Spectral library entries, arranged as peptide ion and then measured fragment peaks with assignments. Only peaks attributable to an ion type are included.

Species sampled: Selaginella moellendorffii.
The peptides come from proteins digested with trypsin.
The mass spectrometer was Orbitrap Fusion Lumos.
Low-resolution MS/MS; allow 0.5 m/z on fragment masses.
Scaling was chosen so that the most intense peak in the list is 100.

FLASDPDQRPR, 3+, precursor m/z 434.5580
233.3,11 a(2)
243.2,2 b(2)-H2O
261.2,8 b(2)
278.8,4 y(4)^2
385.0,17 y(6)^2
486.0,10 y(8)^2
521.6,100 y(9)^2
534.4,5 b(5)
578.1,5 y(10)^2
Estimated probability: 99%

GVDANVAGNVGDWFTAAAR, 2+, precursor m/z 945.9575
489.5,10 y(5)
539.4,17 b(6)-NH3
556.5,12 b(6)
610.5,12 b(7)-NH3
636.5,18 y(6)
781.6,11 b(9)-NH3
822.7,18 y(7)
880.7,40 b(10)-NH3
881.7,17 b(10)-NH3 13C
897.7,35 b(10)
898.7,18 b(10) 13C
994.8,100 y(9)
995.7,54 y(9) 13C
1069.8,11 b(12)
1093.8,29 y(10)
1094.8,20 y(10) 13C
1207.9,19 y(11)
1264.9,68 y(12)
1265.9,52 y(12) 13C
1335.9,82 y(13)
1336.9,67 y(13) 13C
1435.0,12 y(14)
1436.0,12 y(14) 13C
Estimated probability: 99%

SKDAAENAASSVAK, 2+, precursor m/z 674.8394
747.6,73 y(8)
876.7,96 y(9)
947.7,91 y(10)
1131.9,40 b(12)
1133.9,100 y(12)
Estimated probability: 99%

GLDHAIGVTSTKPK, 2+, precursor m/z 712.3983
423.4,10 b(4)
494.3,37 b(5)
570.1,66 y(11)^2
579.5,13 a(6)
607.5,50 b(6)
627.6,40 y(12)^2
661.5,25 y(6)
703.3,100 parent-H2O^2
760.7,12 y(7)
763.6,14 b(8)
817.8,72 y(8)
818.6,18 y(8) 13C
930.8,67 y(9)
931.7,31 y(9) 13C
1001.9,33 y(10)
1002.9,17 y(10) 13C
1034.8,10 b(11)-H2O
1052.8,11 b(11)
1180.9,56 b(12)
1181.8,18 b(12) 13C
Estimated probability: 99%